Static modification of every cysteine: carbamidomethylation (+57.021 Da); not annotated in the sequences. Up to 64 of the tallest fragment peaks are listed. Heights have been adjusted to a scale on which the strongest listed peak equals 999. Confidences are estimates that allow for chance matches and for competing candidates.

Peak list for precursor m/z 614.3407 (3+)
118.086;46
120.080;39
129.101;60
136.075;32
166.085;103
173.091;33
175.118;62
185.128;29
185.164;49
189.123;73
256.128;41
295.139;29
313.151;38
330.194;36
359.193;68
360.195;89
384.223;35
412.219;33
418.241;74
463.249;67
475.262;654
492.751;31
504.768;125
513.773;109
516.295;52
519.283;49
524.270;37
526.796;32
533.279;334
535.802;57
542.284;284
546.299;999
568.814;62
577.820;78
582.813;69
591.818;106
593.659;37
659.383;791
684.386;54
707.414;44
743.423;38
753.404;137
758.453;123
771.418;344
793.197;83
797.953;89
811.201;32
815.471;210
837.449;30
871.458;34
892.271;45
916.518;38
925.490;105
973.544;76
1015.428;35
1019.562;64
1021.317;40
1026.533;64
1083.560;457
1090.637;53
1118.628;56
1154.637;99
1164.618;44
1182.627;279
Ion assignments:
  175.118 y1 +R
  418.241 y4 +GSV
  475.262 y5 +G
  546.299 y6 +A
  659.383 y7 +I
  330.194 y7++
  758.453 y8 +V
  815.471 y9 +G
  916.518 y10 +T
  973.544 y11 +G
  535.802 y12++ +P
  797.953 y17++
  360.195 b3 +VM(ox)L
  516.295 b4 +R
  684.386 b6 +PA
  771.418 b7 +S
  925.490 b9 +PG
  463.249 b9++
  1026.533 b10 +T
  513.773 b10++
  1083.560 b11 +G
  542.284 b11++
  1182.627 b12 +V
  591.818 b12++
  526.796 y12-H2O++
  707.414 b7-CH4SO
  753.404 b7-H2O
  504.768 b10-H2O++
  1019.562 b11-CH4SO
  533.279 b11-H2O++
  1118.628 b12-CH4SO
  1164.618 b12-H2O
  582.813 b12-H2O++
  743.423 a7
  1154.637 a12
  185.128 IA internal
  256.128 PAS internal
  313.151 ASPG internal
  412.219 PGTGV internal
Peptide matches: {"VM(ox)LRPASPGTGVIAGGSVR": 0.99}
Modifications: oxidation on M2
Elemental formula: C78H137N25O24S
Precursor error: +0.7 ppm
Matched intensity: 84%
Backbone bonds with an ion: 14 of 18
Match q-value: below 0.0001
From protein: Small ribosomal subunit protein uS5c (KIW84_072995, A0A9D4ZVY5)
Residues: 242-260
Organism: Pisum sativum
Residues the ladder does not order: V1-M2, P5-A6, G16-V18

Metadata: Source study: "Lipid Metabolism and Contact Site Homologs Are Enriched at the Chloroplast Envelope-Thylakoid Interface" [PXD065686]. The sample was prepared from Lathyrus oleraceus. Sample conditions: material: chloroplast membrane fraction; extract: sucrose gradient membrane fraction, in-gel tryptic digest. Proteins were proteolysed with trypsin. MS instrument: Orbitrap Eclipse.